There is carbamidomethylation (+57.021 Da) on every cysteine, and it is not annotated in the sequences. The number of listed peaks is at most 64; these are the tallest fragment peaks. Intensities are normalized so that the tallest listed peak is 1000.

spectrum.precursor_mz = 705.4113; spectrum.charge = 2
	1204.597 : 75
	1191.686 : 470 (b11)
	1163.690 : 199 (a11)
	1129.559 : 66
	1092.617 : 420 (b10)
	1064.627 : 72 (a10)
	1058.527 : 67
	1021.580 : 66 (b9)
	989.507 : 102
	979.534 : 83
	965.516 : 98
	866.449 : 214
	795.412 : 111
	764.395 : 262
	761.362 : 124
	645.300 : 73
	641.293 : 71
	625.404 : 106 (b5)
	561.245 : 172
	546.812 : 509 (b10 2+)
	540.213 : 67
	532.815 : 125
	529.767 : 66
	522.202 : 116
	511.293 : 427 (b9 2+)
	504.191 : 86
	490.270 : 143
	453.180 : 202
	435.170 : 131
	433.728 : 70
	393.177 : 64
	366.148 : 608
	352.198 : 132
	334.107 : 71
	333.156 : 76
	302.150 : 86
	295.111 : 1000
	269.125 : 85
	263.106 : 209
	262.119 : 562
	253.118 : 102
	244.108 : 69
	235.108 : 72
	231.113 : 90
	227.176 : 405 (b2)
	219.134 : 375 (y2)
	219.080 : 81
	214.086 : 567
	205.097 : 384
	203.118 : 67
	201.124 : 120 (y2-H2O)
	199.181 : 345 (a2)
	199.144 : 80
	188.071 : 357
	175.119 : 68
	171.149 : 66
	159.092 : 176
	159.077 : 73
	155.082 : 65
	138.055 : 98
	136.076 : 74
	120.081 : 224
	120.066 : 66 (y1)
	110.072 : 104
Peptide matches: {"ILIERPANNAVVT": "99%"}
PTMs: none
Precursor mass error: +3.0 ppm
Protein match: Small ribosomal subunit protein uS3 (rpsC, Q5ZYN7)
Residues: 54-66
Observed mass: 1408.808 Da

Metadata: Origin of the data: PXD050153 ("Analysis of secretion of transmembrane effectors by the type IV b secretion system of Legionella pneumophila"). Species: Legionella pneumophila. Proteolysis was carried out with trypsin. Note that the data were acquired on Q Exactive with HCD fragmentation.